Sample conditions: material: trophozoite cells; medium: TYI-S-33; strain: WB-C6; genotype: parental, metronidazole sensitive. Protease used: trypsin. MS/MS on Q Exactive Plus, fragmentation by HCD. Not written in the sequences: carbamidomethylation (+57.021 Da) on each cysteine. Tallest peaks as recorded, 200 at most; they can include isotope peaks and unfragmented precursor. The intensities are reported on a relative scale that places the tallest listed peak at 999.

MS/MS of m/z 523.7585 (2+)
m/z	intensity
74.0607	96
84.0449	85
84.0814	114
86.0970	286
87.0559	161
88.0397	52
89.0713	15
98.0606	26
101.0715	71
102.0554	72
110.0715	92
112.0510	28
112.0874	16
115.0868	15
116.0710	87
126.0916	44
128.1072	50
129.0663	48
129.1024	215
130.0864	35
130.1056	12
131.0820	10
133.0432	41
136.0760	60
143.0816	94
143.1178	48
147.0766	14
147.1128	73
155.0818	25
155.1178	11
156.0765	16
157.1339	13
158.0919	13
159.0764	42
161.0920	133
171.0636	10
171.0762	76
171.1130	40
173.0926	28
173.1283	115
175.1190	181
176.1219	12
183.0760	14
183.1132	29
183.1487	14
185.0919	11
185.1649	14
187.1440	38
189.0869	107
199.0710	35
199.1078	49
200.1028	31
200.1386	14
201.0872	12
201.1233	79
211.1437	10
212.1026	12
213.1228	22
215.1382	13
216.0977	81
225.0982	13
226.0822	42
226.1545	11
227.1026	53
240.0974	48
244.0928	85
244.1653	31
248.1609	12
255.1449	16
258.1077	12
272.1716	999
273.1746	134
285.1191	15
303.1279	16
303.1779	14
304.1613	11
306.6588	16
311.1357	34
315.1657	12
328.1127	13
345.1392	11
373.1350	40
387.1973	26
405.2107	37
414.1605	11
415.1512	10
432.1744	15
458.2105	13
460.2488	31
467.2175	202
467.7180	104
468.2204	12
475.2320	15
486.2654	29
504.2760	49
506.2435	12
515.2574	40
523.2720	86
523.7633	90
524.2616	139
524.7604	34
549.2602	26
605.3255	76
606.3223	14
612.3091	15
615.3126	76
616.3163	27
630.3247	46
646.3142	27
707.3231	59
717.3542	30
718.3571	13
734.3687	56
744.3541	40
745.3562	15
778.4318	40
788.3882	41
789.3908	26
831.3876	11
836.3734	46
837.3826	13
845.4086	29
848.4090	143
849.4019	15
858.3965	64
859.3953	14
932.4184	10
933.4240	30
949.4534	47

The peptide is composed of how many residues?
10 residues in total.

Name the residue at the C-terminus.
R (arginine).

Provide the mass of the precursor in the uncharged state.
Multiplying (m/z − 1.00728) by 2 gives a neutral mass of 1045.502 Da.

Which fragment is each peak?
74.0607 = immonium T, 84.0449 = immonium E-H2O, 86.0970 = immonium L/I, 102.0554 = immonium E, 112.0874 = immonium R-NH3, 158.0919 = y1-NH3, 175.1190 = y1, 176.1219 = y1 isotope, 183.1487 = a2, 211.1437 = b2, 304.1613 = y2, 387.1973 = y3-H2O, 405.2107 = y3, 458.2105 = y9-H2O++, 467.2175 = y9++, 467.7180 = y9++ isotope, 468.2204 = y9++ 2nd isotope, 549.2602 = y5, 707.3231 = y7, 836.3734 = y8, 837.3826 = y8 isotope, 933.4240 = y9

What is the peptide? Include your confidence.
- IPEGTGSTER [0.99]

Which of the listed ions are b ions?
b2.

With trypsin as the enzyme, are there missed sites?
No, none.

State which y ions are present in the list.
y1, y2, y3, y5, y7, y8 and y9.